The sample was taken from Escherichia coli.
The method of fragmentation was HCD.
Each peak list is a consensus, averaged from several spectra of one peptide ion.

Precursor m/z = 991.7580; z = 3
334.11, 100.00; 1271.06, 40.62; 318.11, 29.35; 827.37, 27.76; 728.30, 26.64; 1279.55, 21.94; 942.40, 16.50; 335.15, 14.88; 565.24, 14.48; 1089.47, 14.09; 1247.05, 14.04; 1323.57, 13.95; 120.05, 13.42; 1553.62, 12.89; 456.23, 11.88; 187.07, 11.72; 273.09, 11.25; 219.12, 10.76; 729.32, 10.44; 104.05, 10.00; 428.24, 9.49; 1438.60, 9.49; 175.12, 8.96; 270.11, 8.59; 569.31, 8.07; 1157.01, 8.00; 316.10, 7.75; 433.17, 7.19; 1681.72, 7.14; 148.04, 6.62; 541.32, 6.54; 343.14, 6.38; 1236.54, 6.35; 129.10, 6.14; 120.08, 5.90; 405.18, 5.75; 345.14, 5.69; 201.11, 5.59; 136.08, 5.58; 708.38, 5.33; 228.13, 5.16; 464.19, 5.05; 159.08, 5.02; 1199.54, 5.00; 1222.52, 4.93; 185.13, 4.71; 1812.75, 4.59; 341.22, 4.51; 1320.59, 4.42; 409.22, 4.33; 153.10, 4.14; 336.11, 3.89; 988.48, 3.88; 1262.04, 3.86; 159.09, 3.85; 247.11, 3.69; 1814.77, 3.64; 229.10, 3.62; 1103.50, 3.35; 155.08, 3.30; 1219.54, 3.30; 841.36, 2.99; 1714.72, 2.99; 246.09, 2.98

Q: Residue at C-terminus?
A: Arginine (R)

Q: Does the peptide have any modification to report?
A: Yes, it carries oxidation on M3, carbamidomethylation on C11 and carbamidomethylation on C24.

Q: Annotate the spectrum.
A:
y1: 175.12
y2: 335.15
y3: 464.19
y4: 565.24
y5: 728.30
y6: 827.37
y7: 942.40
y8: 1089.47
y9: 1236.54
y10: 1323.57
y11: 1438.60
y12: 1553.62
y13: 1681.72
y13²⁺: 841.36
y14: 1812.75
y19²⁺: 1157.01
y20²⁺: 1222.52
y21²⁺: 1271.06
y22²⁺: 1320.59
b2: 187.07
b3: 334.11
b4: 433.17
y21-H2O²⁺: 1262.04
b3-CH4SO: 270.11
b3-H2O: 316.10
a2: 159.08
a4: 405.18
int. PM-CO: 201.11
int. M(ox)V-CO: 219.12
int. GGL: 228.13
int. PM: 229.10
int. MGG: 246.09
int. M(ox)V: 247.11
int. GGLL: 341.22
int. PMGG: 343.14
int. PMGGL: 456.23
int. PMGGLL: 569.31
imm M: 104.05
imm F: 120.08
imm Y: 136.08
y5 iso1: 729.32

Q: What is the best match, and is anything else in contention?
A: {"DAM(ox)VPMGGLLC(cam)MKDDSFFDVYTEC(cam)R": "almost certain"}

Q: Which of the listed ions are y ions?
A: y1, y2, y3, y4, y5, y6, y7, y8, y9, y10, y11, y12, y13, y14, y19, y20, y21 and y22.

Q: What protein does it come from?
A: Tryptophanase (tnaA, P0A853), residues 271 to 295.